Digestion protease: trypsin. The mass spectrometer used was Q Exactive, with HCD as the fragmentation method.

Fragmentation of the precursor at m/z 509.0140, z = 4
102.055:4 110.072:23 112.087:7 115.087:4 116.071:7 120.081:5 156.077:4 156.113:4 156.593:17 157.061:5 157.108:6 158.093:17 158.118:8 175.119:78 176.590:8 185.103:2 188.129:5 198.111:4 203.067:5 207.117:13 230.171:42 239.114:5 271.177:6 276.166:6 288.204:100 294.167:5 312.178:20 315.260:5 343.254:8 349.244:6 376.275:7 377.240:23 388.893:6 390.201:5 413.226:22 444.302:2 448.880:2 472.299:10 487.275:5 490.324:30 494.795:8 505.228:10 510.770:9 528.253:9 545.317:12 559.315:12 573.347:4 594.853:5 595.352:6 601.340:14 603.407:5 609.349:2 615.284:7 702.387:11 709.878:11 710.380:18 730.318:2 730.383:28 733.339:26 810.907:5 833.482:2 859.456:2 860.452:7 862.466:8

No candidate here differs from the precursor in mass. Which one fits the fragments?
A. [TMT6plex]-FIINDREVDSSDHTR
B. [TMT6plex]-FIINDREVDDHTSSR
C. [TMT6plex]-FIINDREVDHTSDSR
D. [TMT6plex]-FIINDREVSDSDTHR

D, namely [TMT6plex]-FIINDREVSDSDTHR. How many b and y ions does each candidate match? 13 for A, 6 for B, 6 for C and 15 for D.

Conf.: very strong, 99%
Interpreted peaks:
mz,ion
102.055,immonium E
110.072,immonium H
112.087,immonium R-NH3
120.081,immonium F
156.593,y2++
157.108,y1-H2O+
158.093,y1-NH3+
175.119,y1+
198.111,y3-H2O++
203.067,internal SD
207.117,y3++
230.171,whole tag
239.114,internal TH
294.167,y2-H2O+
312.178,y2+
349.244,a1+
377.240,b1+
413.226,y3+
490.324,b2+
494.795,b6++
528.253,y4+
559.315,b7++
603.407,b3+
615.284,y5+
709.878,b10++
710.380,b10++ isotope
730.318,y6+
810.907,b12++